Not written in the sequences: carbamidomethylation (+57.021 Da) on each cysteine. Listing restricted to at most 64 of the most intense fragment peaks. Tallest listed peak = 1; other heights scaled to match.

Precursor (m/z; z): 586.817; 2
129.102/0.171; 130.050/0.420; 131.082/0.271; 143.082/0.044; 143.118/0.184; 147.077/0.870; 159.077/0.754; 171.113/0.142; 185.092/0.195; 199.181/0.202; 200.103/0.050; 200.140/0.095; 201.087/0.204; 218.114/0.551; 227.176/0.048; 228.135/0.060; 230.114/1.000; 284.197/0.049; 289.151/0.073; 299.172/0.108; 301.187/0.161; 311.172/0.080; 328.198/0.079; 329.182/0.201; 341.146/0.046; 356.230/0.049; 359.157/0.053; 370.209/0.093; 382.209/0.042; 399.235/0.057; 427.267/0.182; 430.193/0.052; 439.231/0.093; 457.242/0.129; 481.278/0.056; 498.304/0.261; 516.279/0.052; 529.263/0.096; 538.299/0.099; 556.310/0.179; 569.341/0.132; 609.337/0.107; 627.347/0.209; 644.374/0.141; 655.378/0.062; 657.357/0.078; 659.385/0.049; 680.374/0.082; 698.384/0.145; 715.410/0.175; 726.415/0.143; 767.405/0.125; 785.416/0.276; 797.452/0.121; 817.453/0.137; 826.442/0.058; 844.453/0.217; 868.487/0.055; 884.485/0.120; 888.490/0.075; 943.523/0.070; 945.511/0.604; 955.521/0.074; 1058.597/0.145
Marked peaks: 230.114 b3, 147.077 y1, 159.077 b2, 218.114 y2, 130.050 y1-NH3, 785.416 b8, 131.082 a2, 844.453 y8, 627.347 y6-NH3, 201.087 y2-NH3, 329.182 b4, 143.118 int AV-CO, 427.267 int AKQV, 715.410 y7, 301.187 a4, 698.384 y7-NH3, 171.113 int AV, 644.374 y6, 457.242 int EAKQ, 767.405 b8-H2O, 884.485 b9, 299.172 int QVA, 529.263 b6, 200.140 int AK, 370.209 y4-H2O, 311.172 b4-H2O, 328.198 int AKQ, 657.357 b7, 955.521 b10, 289.151 y3, 943.523 y9, 228.135 int QV, 826.442 y8-H2O, 516.279 y5, 200.103 y2-H2O, 356.230 int KQV, 143.082 int AA
Call: SAAVEAKQVAAQ
Chance of being right: 0.99
Not ruled out: n/a
Modifications: none
Theoretical neutral mass: 1171.6197 Da
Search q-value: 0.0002
Source protein: Mitochondrial prohibitin complex protein 2 (phb-2, P50093)
Location: 193-204
Protein's organism: Caenorhabditis elegans
Neutral mass: 1171.619 Da

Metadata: This sample is of Caenorhabditis elegans origin. Recorded for this sample: strain: syp-4::ha(ie29); gfp::cosa-1(meIs8); genotype: HA-tagged SYP-4, GFP-tagged COSA-1; material: meiotic nuclei from germline; time: young adult (48 hours after L1); medium: peptone-enriched nematode growth medium with E. coli OP50; treatment: bait: anti-HA antibody (SYP-4::HA); extract: anti-HA immunoprecipitation, in-gel digestion. The digestion used chymotrypsin.